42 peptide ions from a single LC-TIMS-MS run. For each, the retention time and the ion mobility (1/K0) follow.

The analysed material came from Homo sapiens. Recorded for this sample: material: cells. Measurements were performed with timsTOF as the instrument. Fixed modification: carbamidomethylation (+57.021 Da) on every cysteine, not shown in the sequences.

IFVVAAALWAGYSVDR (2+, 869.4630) RT 86.9 min; 1/K0 = 1.107
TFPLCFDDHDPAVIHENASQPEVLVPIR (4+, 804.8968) RT 73.4 min; 1/K0 = 0.967
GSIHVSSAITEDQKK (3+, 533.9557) RT 14.0 min; 1/K0 = 0.860
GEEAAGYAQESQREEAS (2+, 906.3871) RT 13.2 min; 1/K0 = 1.074
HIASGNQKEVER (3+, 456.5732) RT 15.1 min; 1/K0 = 0.780
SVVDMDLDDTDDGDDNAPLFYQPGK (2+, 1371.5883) RT 71.5 min; 1/K0 = 1.334
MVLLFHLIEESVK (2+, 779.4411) RT 83.0 min; 1/K0 = 1.115
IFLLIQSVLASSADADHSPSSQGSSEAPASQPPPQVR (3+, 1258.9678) RT 81.1 min; 1/K0 = 1.180
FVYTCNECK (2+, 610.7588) RT 18.1 min; 1/K0 = 0.925
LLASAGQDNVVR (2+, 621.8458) RT 25.1 min; 1/K0 = 0.937
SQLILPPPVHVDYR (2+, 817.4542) RT 56.2 min; 1/K0 = 1.112
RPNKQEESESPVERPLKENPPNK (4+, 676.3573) RT 9.0 min; 1/K0 = 0.905
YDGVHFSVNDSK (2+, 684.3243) RT 27.9 min; 1/K0 = 0.970
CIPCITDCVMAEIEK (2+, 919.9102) RT 73.6 min; 1/K0 = 1.120
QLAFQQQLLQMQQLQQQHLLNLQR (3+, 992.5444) RT 78.7 min; 1/K0 = 1.069
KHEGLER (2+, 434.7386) RT 4.9 min; 1/K0 = 0.778
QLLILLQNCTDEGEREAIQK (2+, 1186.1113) RT 58.7 min; 1/K0 = 1.316
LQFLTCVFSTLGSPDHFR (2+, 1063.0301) RT 83.1 min; 1/K0 = 1.297
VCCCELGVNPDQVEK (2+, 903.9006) RT 34.1 min; 1/K0 = 1.099
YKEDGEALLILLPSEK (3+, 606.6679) RT 69.2 min; 1/K0 = 0.940
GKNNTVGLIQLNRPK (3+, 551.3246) RT 27.1 min; 1/K0 = 0.860
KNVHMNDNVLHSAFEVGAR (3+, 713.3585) RT 34.5 min; 1/K0 = 0.920
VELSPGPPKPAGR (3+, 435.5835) RT 19.5 min; 1/K0 = 0.775
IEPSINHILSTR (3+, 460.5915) RT 42.3 min; 1/K0 = 0.811
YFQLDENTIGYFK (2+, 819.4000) RT 69.4 min; 1/K0 = 1.077
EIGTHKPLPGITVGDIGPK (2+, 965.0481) RT 43.4 min; 1/K0 = 1.189
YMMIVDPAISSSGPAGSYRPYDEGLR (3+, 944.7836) RT 66.6 min; 1/K0 = 0.984
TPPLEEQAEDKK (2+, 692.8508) RT 11.7 min; 1/K0 = 1.012
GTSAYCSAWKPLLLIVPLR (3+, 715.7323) RT 84.6 min; 1/K0 = 0.993
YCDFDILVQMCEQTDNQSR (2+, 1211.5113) RT 74.3 min; 1/K0 = 1.254
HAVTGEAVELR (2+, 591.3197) RT 17.3 min; 1/K0 = 0.943
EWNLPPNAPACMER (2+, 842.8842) RT 51.0 min; 1/K0 = 1.067
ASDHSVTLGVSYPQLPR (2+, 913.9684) RT 50.1 min; 1/K0 = 1.139
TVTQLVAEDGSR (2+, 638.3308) RT 26.6 min; 1/K0 = 0.941
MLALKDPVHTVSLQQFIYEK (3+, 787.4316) RT 67.8 min; 1/K0 = 0.973
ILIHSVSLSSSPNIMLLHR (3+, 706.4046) RT 61.5 min; 1/K0 = 0.997
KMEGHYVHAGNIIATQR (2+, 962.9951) RT 17.3 min; 1/K0 = 1.153
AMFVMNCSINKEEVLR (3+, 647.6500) RT 51.6 min; 1/K0 = 0.894
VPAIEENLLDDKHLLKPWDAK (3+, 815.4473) RT 63.2 min; 1/K0 = 1.054
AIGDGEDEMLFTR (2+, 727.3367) RT 52.2 min; 1/K0 = 1.011
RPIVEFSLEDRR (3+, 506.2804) RT 36.6 min; 1/K0 = 0.837
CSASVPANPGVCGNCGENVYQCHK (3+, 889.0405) RT 26.5 min; 1/K0 = 0.969